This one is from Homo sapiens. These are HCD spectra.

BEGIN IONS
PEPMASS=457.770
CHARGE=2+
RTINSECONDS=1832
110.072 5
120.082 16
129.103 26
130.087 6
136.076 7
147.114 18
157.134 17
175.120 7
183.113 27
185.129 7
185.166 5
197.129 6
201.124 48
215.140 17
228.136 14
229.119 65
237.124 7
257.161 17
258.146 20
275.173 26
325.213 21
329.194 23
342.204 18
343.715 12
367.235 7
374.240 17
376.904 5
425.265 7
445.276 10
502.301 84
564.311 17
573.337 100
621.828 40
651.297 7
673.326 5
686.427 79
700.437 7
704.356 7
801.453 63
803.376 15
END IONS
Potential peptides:
  LDLAGAVQK, 99%
Modifications: none; Monoisotopic mass: 913.5233 Da; Intensity explained: 71%; Bonds covered: 8 of 8; Taxon: Homo sapiens
Labelled peaks: 573.34 (y_6), 502.30 (y_5), 686.43 (y_7), 229.12 (b_2), 801.45 (y_8), 201.12 (a_2), 129.10 (y_1-H2O), 275.17 (y_2), 258.15 (y_2-NH3), 342.20 (b_3), 147.11 (y_1), 374.24 (y_3), 257.16 (y_2-H2O), 157.13 (int LA-CO), 228.14 (int VQ), 343.72 (y_7^2+), 445.28 (y_4), 185.13 (int LA), 130.09 (y_1-NH3)